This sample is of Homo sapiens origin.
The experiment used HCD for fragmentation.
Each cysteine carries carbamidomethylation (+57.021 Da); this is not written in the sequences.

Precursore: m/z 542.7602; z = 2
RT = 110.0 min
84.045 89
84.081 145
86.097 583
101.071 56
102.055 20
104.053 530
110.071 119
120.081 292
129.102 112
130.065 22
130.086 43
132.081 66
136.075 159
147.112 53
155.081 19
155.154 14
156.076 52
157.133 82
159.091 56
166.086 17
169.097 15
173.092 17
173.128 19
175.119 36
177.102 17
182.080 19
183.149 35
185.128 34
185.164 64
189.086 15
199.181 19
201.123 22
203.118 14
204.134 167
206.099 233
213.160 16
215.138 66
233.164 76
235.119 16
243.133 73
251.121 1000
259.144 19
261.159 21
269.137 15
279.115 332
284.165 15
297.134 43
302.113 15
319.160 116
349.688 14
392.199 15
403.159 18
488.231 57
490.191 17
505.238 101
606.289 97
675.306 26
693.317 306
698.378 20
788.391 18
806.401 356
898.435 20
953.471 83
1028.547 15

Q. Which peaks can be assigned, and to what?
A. 251.121 -> a2, 86.097 -> imm. L/I, 104.053 -> imm. M, 806.401 -> y7, 279.115 -> b2, 693.317 -> y6, 120.081 -> imm. F, 204.134 -> y2, 84.081 -> imm. K-NH3, 319.160 -> y3, 129.102 -> y1-H2O, 505.238 -> y4, 606.289 -> y5, 953.471 -> y8, 233.164 -> internal-FL-CO, 159.091 -> imm. W, 147.112 -> y1, 130.086 -> y1-NH3, 675.306 -> y6-H2O, 201.123 -> internal-LS, 261.159 -> internal-FL, 173.128 -> internal-LS-CO, 403.159 -> internal-TWD, 788.391 -> y7-H2O, 490.191 -> internal-STWD, 302.113 -> internal-WD, 392.199 -> b3, 189.086 -> internal-ST

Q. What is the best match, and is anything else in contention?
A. {"MFLSTWDGK": "firm"}

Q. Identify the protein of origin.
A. DNA-directed RNA polymerase II subunit RPB1 (POLR2A, P24928), residues 565 to 573.